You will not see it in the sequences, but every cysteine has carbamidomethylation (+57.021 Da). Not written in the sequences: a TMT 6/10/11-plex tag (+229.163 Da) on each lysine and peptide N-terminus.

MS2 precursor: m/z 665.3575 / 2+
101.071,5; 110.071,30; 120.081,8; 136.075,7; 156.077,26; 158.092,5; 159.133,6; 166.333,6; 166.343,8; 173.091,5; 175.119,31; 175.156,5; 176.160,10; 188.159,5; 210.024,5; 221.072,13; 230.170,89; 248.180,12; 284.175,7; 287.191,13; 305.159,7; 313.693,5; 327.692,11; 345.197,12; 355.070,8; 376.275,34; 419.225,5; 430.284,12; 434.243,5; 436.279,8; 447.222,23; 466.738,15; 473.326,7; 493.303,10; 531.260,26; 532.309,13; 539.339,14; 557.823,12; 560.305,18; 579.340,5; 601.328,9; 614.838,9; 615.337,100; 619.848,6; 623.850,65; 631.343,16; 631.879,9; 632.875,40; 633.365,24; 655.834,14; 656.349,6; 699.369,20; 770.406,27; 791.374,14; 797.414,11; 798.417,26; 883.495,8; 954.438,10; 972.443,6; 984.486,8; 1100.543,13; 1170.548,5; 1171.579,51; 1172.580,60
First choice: GCIACYK
P(correct): 0.99
Precursor error: +1.3 ppm; Bonds covered: 6 of 6; Measured neutral mass: 1328.700 Da
Matched peaks: 136.08 = immonium Y; 230.17 = tag ion; 287.19 = b1; 376.28 = y1; 419.23 = a2; 447.22 = b2; 532.31 = a3; 539.34 = y2; 560.31 = b3; 631.34 = b4; 656.35 = precursor-H2O 2+; 699.37 = y3; 770.41 = y4; 791.37 = b5; 883.50 = y5; 954.44 = b6

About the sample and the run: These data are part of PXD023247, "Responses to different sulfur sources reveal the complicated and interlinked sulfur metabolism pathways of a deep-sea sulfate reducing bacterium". Species of origin: Oceanidesulfovibrio marinus. Recorded for this sample: run type: fraction series; strain: CS1; material: cells. The proteins underwent trypsin digestion. MS2 spectra: HCD, acquired on Q Exactive Plus.